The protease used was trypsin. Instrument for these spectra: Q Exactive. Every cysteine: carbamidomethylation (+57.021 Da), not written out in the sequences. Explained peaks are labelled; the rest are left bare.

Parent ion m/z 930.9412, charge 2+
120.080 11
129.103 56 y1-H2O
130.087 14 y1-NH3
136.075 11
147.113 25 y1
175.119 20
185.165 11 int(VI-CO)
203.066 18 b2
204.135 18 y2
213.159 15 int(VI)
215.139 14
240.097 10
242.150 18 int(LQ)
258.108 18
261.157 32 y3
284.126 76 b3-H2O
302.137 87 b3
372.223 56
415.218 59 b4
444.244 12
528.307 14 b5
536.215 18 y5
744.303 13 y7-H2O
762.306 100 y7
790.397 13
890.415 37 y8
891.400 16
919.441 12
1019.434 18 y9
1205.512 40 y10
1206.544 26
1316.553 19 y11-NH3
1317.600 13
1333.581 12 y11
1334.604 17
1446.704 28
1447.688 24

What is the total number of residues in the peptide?
Residue count: 16.

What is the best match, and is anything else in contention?
DSVILQWEKPECDGGK (99%)

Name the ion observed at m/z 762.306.
m/z 762.306 is identified as y7, representing the last 7 residues (PECDGGK), charge 1+.

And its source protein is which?
Titin (Ttn, A0A8I5ZUN3), residues 30770 to 30785.

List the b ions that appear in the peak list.
b2, b3, b4 and b5.